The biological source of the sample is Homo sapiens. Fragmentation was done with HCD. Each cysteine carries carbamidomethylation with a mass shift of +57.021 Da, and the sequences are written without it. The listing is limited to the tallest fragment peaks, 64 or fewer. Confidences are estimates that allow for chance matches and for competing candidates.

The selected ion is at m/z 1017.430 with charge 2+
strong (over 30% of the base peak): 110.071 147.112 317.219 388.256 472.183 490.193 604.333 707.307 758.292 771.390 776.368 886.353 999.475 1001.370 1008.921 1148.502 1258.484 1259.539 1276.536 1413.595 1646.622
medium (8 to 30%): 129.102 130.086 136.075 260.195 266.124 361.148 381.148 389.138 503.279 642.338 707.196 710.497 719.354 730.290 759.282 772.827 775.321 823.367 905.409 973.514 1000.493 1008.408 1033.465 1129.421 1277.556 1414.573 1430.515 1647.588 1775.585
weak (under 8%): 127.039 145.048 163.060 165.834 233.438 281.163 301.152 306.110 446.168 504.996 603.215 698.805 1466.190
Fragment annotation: 110.071 = H immonium | 129.102 = y1-H2O | 130.086 = y1-NH3 | 136.075 = Y immonium | 147.112 = y1 | 260.195 = y2 | 266.124 = int. HQ | 317.219 = y3 | 361.148 = a4 | 381.148 = int. HQD | 388.256 = y4 | 389.138 = b4 | 472.183 = b5-H2O | 490.193 = b5 | 503.279 = y5 | 603.215 = b6-H2O | 604.333 = y6 | 698.805 = y13-NH3++ | 707.307 = y13++ | 719.354 = y7 | 730.290 = a7 | 758.292 = b7 | 772.827 = y14++ | 776.368 = y8 | 823.367 = y15++ | 886.353 = b8 | 905.409 = y9 | 1001.370 = b9 | 1008.408 = precursor-H2O++ | 1008.921 = precursor-NH3++ | 1033.465 = y10 | 1129.421 = b10 | 1148.502 = y11 | 1258.484 = b11 | 1259.539 = y12-NH3 | 1276.536 = y12 | 1413.595 = y13 | 1430.515 = b13 | 1646.622 = b15
Interpretation: (-17.03)-QGGYTMHQDQEGDTDAGLK - 0.99
Molecular formula: C83H124N24O34S
Calculated mass: 2032.8432 Da
Backbone bonds with an ion: 15 of 18
Protein: Microtubule-associated protein tau (MAPT, P10636)
Protein's organism: Homo sapiens
Neutral mass: 2032.845 Da
Residues the ladder does not order: Q1-Y4